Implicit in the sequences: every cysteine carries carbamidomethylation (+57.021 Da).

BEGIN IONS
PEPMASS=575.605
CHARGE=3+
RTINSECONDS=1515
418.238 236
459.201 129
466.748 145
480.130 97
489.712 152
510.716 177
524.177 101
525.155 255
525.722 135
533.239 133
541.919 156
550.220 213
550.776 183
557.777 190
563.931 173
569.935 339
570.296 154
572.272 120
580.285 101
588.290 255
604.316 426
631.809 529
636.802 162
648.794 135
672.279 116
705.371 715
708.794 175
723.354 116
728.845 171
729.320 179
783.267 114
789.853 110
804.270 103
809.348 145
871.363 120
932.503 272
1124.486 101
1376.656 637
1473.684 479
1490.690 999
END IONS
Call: AYNNSGGENITWN[Deamidated]RK
Estimated probability: 85%
Elemental formula: C73H109N23O26
Calculated monoisotopic mass: 1723.7914 Da
Share of listed intensity explained: 60%
Source protein: SusC-like TonB-dependent receptor (Fjoh_0403, A5FMY7)
Taxon: Flavobacterium johnsoniae
Observed mass: 1723.793 Da
Order taken from the database: A1-Y2, G6-E8, N9-I10, N13-R14
Peak labels:
418.24,y3
466.75,y7++
550.22,b5
550.78,y9-H2O++
569.94,prec-NH3+++
588.29,y10++
604.32,y4
631.81,y11++
705.37,y5
789.85,b14++
932.50,y7
1376.66,y12
1473.68,y13-NH3
1490.69,y13

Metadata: The sample originates from Flavobacterium johnsoniae. Sample conditions: medium: CYE medium. The peptides come from proteins digested with trypsin. These spectra were measured on timsTOF Pro.